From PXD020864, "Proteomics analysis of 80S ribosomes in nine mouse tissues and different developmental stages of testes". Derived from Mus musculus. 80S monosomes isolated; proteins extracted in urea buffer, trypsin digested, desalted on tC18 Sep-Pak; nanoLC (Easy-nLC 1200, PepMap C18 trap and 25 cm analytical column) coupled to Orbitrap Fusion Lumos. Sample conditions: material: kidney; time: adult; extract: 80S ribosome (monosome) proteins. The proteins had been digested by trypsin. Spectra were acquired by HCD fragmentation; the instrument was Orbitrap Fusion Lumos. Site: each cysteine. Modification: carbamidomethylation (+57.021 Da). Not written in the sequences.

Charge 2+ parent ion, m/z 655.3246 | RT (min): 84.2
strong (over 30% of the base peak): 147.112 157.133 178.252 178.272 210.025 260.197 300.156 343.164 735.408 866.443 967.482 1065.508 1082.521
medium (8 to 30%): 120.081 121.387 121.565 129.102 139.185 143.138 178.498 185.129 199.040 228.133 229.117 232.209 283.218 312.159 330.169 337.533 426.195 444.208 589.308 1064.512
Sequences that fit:
1. (+43.01)-ALDTMNFDVIK - medium, 75%
2. anything else - very low, 25%
Observed mass: 1308.635 Da
Ion assignments:
120.081 → immonium F
129.102 → y(1)-H2O
147.112 → y(1)
228.133 → b(2)
229.117 → internal-LD
260.197 → y(2)
343.164 → b(3)
426.195 → b(4)-H2O
444.208 → b(4)
589.308 → y(10)-H2O^2+
735.408 → y(6)
866.443 → y(7)
967.482 → y(8)
1064.512 → y(9)-H2O
1065.508 → y(9)-NH3
1082.521 → y(9)